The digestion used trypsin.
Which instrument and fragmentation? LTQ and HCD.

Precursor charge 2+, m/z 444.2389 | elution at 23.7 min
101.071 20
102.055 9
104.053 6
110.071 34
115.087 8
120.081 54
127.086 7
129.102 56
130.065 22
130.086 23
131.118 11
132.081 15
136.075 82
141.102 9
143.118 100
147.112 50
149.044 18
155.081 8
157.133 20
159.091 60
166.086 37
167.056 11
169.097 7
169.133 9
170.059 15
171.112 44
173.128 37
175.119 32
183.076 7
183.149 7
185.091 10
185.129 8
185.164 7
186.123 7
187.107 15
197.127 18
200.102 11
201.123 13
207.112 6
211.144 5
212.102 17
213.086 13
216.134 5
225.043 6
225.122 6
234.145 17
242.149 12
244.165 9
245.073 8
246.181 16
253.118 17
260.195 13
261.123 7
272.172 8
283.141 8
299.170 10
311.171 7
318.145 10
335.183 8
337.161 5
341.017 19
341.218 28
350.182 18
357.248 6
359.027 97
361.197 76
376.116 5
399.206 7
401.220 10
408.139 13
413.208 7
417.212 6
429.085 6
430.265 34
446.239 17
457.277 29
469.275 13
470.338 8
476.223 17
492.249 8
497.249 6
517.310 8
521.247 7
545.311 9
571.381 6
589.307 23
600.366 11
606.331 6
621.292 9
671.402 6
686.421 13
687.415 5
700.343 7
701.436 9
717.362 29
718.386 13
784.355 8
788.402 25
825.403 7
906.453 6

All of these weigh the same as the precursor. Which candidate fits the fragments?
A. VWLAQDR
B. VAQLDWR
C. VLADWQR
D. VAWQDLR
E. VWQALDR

Choice B, VAQLDWR. In terms of matched b and y ions, the counts are 2 for A, 8 for B, 2 for C, 4 for D and 2 for E.

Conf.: confident, 99%
What each peak is: immonium Q = 101.071 | a2 = 143.118 | immonium W = 159.091 | b2 = 171.112 | y1 = 175.119 | b3 = 299.170 | y5-H2O^2 = 350.182 | y2 = 361.197 | y3 = 476.223 | y4 = 589.307 | y5-NH3 = 700.343 | y5 = 717.362 | y6 = 788.402